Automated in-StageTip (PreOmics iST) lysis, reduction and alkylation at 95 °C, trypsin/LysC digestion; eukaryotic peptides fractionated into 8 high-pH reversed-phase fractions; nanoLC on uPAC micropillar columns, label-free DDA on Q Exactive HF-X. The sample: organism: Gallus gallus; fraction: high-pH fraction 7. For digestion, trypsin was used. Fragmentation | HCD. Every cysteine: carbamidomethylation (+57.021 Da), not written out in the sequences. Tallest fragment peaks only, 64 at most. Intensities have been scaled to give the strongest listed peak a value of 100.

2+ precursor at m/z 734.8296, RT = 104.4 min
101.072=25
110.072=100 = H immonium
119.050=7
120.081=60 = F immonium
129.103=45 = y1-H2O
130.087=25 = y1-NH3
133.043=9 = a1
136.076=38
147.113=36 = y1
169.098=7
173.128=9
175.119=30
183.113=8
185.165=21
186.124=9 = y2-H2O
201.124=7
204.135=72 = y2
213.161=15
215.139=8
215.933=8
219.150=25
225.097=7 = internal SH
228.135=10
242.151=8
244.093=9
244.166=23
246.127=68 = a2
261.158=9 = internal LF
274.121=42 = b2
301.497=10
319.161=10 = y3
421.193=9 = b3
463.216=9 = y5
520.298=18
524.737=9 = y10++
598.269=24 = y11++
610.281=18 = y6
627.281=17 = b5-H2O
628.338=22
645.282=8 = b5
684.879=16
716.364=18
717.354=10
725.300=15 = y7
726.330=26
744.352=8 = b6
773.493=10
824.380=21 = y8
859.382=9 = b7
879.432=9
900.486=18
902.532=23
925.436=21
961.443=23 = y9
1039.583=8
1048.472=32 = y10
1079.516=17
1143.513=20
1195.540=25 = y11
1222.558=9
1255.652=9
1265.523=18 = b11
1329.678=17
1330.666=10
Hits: {"CLFSHVDFSGDGK": 0.99}
Mods: only the fixed ones
Theoretical neutral mass: 1467.6453 Da
Error: -0.4 ppm
Intensity explained: 57%
Cleavages seen: 10 of 12
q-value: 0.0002
Measured neutral mass: 1467.645 Da
Order not shown by the fragments: C1-L2, S9-G10